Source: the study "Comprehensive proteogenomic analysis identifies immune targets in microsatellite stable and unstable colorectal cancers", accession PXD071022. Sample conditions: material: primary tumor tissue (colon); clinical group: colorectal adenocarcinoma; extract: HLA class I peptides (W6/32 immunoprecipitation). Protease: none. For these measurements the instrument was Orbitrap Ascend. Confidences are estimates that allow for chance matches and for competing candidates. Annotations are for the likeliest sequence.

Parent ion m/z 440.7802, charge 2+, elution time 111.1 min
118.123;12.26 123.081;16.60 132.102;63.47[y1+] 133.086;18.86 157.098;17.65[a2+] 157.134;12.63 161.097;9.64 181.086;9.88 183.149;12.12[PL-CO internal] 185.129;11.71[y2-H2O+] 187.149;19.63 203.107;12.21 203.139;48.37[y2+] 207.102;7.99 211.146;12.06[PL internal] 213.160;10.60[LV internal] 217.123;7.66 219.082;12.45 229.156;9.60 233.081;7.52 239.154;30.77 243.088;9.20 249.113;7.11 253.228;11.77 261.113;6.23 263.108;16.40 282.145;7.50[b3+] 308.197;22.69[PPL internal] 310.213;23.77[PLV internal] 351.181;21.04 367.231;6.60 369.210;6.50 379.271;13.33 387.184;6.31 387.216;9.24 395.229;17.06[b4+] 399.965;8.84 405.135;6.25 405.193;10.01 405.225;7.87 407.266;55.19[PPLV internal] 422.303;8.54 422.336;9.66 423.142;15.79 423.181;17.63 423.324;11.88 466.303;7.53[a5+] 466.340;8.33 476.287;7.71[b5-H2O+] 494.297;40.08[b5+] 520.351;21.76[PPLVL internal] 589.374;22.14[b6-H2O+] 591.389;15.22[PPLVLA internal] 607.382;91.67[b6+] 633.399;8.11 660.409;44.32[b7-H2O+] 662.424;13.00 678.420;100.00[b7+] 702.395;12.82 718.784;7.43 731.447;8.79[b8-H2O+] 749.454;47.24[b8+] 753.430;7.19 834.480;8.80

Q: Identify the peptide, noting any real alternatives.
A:
#1 SPPLVLAAL	high